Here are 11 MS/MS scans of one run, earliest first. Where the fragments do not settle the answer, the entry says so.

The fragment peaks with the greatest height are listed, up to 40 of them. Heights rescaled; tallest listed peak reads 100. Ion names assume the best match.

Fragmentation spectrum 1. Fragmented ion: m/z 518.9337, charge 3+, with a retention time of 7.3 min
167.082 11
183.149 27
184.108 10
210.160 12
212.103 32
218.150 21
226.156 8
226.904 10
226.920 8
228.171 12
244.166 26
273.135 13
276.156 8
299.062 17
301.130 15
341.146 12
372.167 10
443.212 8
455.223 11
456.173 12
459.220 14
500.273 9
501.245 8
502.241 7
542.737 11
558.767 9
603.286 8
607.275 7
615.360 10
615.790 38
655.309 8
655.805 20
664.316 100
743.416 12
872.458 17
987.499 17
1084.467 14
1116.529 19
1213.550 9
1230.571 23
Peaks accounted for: int PN-CO 184.108 | b2-H2O 210.160 | int PN 212.103 | y2-H2O 226.156 | b2 228.171 | y2 244.166 | int PNE 341.146 | y11+++ 443.212 | int PNED 456.173 | y9++ 558.767 | y10-NH3++ 607.275 | y5 615.360 | y10++ 615.790 | y11-H2O++ 655.309 | y11-NH3++ 655.805 | y11++ 664.316 | y6 743.416 | y7 872.458 | y9 1116.529 | y10-NH3 1213.550 | y10 1230.571
Candidate: KVPNEDEQTRNPK
Match confidence: very strong, 99%
Modified residues: none | Neutral mass: 1553.779 Da

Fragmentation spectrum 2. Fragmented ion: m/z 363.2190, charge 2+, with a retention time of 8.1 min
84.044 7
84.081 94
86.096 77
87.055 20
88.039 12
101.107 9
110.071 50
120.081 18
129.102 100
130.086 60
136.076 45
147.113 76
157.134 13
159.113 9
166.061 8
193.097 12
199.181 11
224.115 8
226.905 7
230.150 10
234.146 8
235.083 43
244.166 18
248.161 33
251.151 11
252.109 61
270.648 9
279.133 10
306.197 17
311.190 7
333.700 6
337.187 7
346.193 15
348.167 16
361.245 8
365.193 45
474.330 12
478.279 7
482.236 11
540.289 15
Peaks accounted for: immonium K-NH3 84.081 | immonium L/I 86.096 | immonium K 101.107 | immonium H 110.071 | y1-H2O 129.102 | y1-NH3 130.086 | y1 147.113 | a3 224.115 | y2-H2O 230.150 | y2 248.161 | b3 252.109 | y3 361.245 | b4 365.193 | y4 474.330 | b5 478.279
Candidate: GHGIITK
Match confidence: weak, 40%
Lower-ranked matches: GGHIITK (very weak, 20%)
Neutral mass: 724.423 Da

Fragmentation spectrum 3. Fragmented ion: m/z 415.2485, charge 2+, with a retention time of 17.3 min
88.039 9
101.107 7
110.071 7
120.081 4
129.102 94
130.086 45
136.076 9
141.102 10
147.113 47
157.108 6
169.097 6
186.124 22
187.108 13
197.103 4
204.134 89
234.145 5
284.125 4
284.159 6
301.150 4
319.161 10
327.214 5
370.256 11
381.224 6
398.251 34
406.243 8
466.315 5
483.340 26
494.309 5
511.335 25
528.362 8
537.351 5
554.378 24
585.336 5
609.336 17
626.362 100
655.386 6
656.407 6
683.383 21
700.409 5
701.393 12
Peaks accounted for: immonium D 88.039 | immonium K 101.107 | y1-H2O 129.102 | y1-NH3 130.086 | y1 147.113 | y2-H2O 186.124 | y2-NH3 187.108 | b2-NH3 197.103 | y2 204.134 | y3-H2O 301.150 | y3 319.161 | b3 327.214 | a4 370.256 | b4-NH3 381.224 | b4 398.251 | parent-H2O++ 406.243 | a5 483.340 | b5-NH3 494.309 | b5 511.335 | b6-NH3 609.336 | b6 626.362 | a7 655.386 | b7 683.383
Candidate: RGIALDGK
Match confidence: weak, 40%
Lower-ranked matches: RGLALDGK (weak, 40%)
Neutral mass: 828.482 Da

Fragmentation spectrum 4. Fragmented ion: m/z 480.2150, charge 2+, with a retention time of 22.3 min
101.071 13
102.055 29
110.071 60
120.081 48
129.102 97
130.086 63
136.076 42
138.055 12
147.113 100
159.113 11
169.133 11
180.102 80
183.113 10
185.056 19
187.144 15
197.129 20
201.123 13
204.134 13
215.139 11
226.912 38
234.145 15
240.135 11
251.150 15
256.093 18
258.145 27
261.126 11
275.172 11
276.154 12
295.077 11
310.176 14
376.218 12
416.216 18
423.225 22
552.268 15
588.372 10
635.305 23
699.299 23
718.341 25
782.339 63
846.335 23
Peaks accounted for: immonium E 102.055 | immonium F 120.081 | y1-H2O 129.102 | y1-NH3 130.086 | y1 147.113 | b2-CH4SO 197.129 | y2-H2O 258.145 | b2 261.126 | y2 276.154 | y3 423.225 | y4 552.268 | y5-CH4SO 635.305 | y5 699.299 | y6-CH4SO 782.339 | y6 846.335
Candidate: IM[Oxidation]M[Oxidation]EFEK
Match confidence: very strong, 99%
Modified residues: oxidation on M2 and oxidation on M3 | Neutral mass: 958.415 Da

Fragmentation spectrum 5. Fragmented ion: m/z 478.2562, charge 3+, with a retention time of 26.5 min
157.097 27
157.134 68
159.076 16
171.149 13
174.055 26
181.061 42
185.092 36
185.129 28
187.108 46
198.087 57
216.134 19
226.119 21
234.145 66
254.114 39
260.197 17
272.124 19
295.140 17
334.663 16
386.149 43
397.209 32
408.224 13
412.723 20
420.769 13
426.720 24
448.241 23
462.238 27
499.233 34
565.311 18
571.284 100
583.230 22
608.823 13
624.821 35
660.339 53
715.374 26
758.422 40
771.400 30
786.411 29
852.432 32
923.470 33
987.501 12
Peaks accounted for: a2 157.134 | b2 185.129 | y2-H2O 216.134 | y2 234.145 | y3 397.209 | y11++ 624.821 | y12++ 660.339 | b7 715.374
Candidate: IASEASRLAHYSK
Match confidence: strong, 90%
Modified residues: none | Neutral mass: 1431.747 Da

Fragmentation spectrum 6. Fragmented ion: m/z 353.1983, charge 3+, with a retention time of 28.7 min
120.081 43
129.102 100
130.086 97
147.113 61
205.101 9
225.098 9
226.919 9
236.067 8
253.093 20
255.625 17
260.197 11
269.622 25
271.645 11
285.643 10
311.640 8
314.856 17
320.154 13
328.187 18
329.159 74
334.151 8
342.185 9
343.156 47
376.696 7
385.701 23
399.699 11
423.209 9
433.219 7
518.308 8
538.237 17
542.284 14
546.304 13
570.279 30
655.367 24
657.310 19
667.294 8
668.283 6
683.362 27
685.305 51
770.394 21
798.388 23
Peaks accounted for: immonium F 120.081 | y1-H2O 129.102 | y1-NH3 130.086 | y1 147.113 | b3++ 205.101 | a2 225.098 | b2 253.093 | y2 260.197 | b4++ 269.622 | y7+++ 314.856 | b5-H2O++ 334.151 | b5++ 343.156 | b6++ 399.699 | int HRE 423.209 | int REF 433.219 | b4 538.237 | int REFL 546.304 | int HREF 570.279 | a5 657.310 | b5-H2O 667.294 | b5-NH3 668.283 | b5 685.305 | a6 770.394 | b6 798.388
Candidate: DHREFLIK
Match confidence: very strong, 99%
Modified residues: none | Neutral mass: 1056.573 Da

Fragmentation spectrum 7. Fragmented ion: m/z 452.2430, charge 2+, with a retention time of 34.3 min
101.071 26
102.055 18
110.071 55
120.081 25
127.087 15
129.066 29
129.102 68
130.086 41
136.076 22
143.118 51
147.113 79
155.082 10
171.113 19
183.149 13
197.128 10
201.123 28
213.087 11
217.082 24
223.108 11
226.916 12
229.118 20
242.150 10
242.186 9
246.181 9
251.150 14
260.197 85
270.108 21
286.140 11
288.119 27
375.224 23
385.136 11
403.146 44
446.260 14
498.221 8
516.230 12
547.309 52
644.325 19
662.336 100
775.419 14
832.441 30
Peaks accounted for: a1 101.071 | y1-H2O 129.102 | y1-NH3 130.086 | y1 147.113 | b2 242.150 | y2-H2O 242.186 | y2 260.197 | int TDA-H2O 270.108 | int TDA 288.119 | y3 375.224 | int TDAD 403.146 | y4 446.260 | y6-H2O 644.325 | y6 662.336 | y7 775.419
Candidate: QLTDADLK
Match confidence: strong, 95%
Modified residues: none | Neutral mass: 902.471 Da

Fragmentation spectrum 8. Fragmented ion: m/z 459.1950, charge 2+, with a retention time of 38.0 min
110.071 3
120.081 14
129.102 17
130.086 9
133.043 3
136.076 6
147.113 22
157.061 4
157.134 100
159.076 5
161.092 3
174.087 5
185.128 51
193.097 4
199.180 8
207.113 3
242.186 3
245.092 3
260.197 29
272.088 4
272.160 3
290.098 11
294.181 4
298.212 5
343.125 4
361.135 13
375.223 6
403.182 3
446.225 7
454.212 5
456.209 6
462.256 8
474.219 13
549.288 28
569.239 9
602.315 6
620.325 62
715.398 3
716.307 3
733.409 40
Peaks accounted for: immonium F 120.081 | y1-H2O 129.102 | y1-NH3 130.086 | immonium C(cam) 133.043 | y1 147.113 | a2 174.087 | y2 294.181 | y3 454.212 | y4 569.239 | y5 716.307
Candidate: NSFDC[Carbamidomethyl]FK
Match confidence: strong, 90%
Modified residues: carbamidomethylation on C5 | Neutral mass: 916.375 Da

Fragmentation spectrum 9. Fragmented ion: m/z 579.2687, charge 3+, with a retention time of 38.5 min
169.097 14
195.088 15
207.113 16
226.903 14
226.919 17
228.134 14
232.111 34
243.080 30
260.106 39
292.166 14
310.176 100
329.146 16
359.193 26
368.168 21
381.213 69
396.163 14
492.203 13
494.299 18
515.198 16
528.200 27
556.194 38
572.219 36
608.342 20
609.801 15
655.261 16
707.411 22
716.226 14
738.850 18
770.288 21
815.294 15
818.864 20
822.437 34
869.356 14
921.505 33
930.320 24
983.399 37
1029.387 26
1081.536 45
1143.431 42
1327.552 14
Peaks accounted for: int GH 195.088 | int NI 228.134 | a2 232.111 | b2 260.106 | y2-H2O 292.166 | y2 310.176 | int DVN 329.146 | y3 381.213 | int SNGH 396.163 | y4 494.299 | b9++ 515.198 | y5 608.342 | y10++ 609.801 | b6 655.261 | y6 707.411 | y13++ 738.850 | b7 815.294 | y14++ 818.864 | y7 822.437 | y8 921.505 | b9 1029.387 | y9 1081.536
Candidate: VC[Carbamidomethyl]SNGHC[Carbamidomethyl]VDVNIAYK
Match confidence: very strong, 99%
Modified residues: carbamidomethylation on C2 and carbamidomethylation on C7 | Neutral mass: 1734.784 Da

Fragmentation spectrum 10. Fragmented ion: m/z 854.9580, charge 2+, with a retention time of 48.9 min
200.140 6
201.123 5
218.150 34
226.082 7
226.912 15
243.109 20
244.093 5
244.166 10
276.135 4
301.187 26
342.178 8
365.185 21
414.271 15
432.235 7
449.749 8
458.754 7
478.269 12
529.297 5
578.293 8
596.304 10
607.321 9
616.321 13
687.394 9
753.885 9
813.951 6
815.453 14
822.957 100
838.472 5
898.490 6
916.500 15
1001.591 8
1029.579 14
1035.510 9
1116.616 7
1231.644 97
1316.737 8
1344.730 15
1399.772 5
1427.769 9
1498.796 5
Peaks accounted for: y2-H2O 200.140 | y2-NH3 201.123 | y2 218.150 | b2 276.135 | y3-CH4SO 301.187 | y3 365.185 | y4-CH4SO 414.271 | b3 432.235 | y4 478.269 | y5-CH4SO 529.297 | b12-H2O++ 607.321 | b12++ 616.321 | parent-CH4SO++ 822.957 | b11 1116.616 | b12 1231.644 | a13 1316.737 | b13 1344.730 | b14-CH4SO 1427.769 | b15-CH4SO 1498.796
Candidate: FQRAITGASLADIM[Oxidation]AK
Match confidence: strong, 90%
Modified residues: oxidation on M14 | Neutral mass: 1707.901 Da

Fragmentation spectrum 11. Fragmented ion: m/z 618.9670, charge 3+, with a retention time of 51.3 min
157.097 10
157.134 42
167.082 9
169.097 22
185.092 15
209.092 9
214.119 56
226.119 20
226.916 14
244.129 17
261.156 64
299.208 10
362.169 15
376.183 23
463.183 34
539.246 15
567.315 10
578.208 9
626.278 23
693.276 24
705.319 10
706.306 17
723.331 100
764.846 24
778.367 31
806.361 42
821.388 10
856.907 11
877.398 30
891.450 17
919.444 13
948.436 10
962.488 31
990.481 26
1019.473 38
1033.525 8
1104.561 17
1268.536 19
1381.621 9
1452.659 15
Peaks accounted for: int PS-CO 157.097 | int PS-H2O 167.082 | int PS 185.092 | b3 214.119 | y2-NH3 244.129 | y2 261.156 | y6++ 362.169 | y3 376.183 | int PSYD 463.183 | y4 539.246 | y5 626.278 | y6-H2O 705.319 | y6-NH3 706.306 | y6 723.331 | y12++ 764.846 | y13++ 821.388 | y14++ 856.907 | b9 1019.473
Candidate: AAAIC[Carbamidomethyl]FRDNIPSYDNK
Match confidence: very strong, 99%
Modified residues: carbamidomethylation on C5 | Neutral mass: 1853.879 Da

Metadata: Digest: trypsin. The fragmentation method was HCD, and the measurements were made on Orbitrap Exploris 480.